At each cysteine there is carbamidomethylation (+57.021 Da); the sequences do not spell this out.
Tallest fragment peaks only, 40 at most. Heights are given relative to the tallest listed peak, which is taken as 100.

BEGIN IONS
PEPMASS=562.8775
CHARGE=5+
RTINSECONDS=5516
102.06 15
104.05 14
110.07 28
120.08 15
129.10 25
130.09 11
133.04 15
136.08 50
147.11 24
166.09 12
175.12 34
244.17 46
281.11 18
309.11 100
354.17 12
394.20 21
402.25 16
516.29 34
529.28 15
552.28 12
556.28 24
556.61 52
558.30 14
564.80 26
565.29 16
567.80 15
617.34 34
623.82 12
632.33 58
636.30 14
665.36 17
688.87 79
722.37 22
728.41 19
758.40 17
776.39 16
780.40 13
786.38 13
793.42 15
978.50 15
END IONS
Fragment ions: 147.11 [y1], 552.28 [y4], 665.36 [y5], 793.42 [y6], 529.28 [b9++], 564.80 [b10++], 722.37 [b13++], 129.10 [y1-H2O], 130.09 [y1-NH3], 776.39 [y6-NH3], 102.06 [imm E], 110.07 [imm H], 133.04 [imm C(cam)], 136.08 [imm Y]
Sequence: RPTIESHHVAISDAEDCVQLNQYK
Confidence in the match: strong, 90%
Modified residues: only the fixed ones
Intensity explained: 29%
Cleavages seen: 7 of 23
Organism: Homo sapiens

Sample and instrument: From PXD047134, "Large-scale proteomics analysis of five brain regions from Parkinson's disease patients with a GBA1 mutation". Source organism: Homo sapiens. Experimental condition: material: brain tissue; clinical group: idiopathic Parkinson's disease. Proteins were digested with trypsin. The peptide ions were fragmented by HCD; the mass spectrometer was Q Exactive HF.